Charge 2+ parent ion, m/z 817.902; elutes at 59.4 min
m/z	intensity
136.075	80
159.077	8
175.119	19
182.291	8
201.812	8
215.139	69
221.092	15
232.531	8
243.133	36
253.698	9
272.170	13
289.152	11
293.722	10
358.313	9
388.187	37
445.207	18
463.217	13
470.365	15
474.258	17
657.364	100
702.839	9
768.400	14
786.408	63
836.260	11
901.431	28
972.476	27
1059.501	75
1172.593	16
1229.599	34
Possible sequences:
  EIYGLSADEPGSLQR	confident, 99%
Share of listed intensity explained: 83%
Backbone bonds with an ion: 9 of 14
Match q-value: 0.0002
Neutral mass: 1633.789 Da
Order taken from the database: E1-I2, P10-Q14
Labelled peaks:
136.08,imm(Y)
159.08,int. SA
175.12,y_1+
215.14,a_2+
221.09,int. YG
243.13,b_2+
388.19,b_3-H2O+
445.21,b_4-H2O+
463.22,b_4+
657.36,y_6+
768.40,y_7-H2O+
786.41,y_7+
901.43,y_8+
972.48,y_9+
1059.50,y_10+
1172.59,y_11+
1229.60,y_12+

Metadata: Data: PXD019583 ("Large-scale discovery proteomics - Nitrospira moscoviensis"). The specimen is from Nitrospira moscoviensis. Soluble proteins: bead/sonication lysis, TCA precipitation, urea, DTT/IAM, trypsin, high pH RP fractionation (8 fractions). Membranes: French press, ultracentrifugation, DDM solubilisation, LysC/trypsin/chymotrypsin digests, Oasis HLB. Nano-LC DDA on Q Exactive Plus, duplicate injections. Recorded for this sample: run type: fraction series; strain: M-1; genome: NZ_CP011801.1; material: cells; medium: NOB mineral salts medium with nitrite; setting: membrane bioreactor, steady state; extract: soluble protein fraction, high pH reversed-phase fractionated; fraction: high pH fraction 2. The peptides result from digestion with trypsin.